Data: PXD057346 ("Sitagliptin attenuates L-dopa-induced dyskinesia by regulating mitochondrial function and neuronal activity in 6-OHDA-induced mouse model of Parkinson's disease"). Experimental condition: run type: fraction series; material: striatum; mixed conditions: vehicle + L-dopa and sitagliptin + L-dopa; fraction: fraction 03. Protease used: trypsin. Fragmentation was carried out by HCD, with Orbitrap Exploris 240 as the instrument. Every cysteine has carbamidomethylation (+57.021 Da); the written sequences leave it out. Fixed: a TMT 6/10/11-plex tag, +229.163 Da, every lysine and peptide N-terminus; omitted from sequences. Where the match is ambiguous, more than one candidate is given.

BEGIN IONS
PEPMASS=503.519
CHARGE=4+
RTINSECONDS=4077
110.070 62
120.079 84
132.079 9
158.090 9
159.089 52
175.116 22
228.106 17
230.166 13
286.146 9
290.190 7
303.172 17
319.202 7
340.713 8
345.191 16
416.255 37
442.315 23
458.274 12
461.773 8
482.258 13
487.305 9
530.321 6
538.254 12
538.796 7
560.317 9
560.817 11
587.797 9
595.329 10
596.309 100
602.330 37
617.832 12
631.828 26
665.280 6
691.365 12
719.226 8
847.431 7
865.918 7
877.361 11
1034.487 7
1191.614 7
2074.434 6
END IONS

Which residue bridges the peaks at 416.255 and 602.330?
Gap: 186.075 | Match: tryptophan (W) | Residue mass: 186.079

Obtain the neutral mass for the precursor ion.
That works out to 2010.047 Da: (m/z − 1.00728) × 4.

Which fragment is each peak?
110.070 immonium H, 120.079 immonium F, 158.090 y1-NH3, 159.089 immonium W, 175.116 y1, 230.166 whole tag, 286.146 y2-NH3, 303.172 y2, 345.191 b1, 416.255 y3, 458.274 b2, 482.258 b6++, 538.796 b7++, 587.797 b8-NH3++, 595.329 b3, 596.309 b8++, 602.330 y4, 631.828 b9++, 1191.614 b8

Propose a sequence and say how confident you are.
- DLHPRDIDAFWLQR [highly likely, 90%]

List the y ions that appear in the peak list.
y1, y2, y3 and y4.

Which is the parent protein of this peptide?
U5 small nuclear ribonucleoprotein 200 kDa helicase (Snrnp200, Q6P4T2), residues 257 to 270.

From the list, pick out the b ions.
b1, b2, b3, b6, b7, b8 and b9.

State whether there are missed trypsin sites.
The number of missed sites is 1: after R5.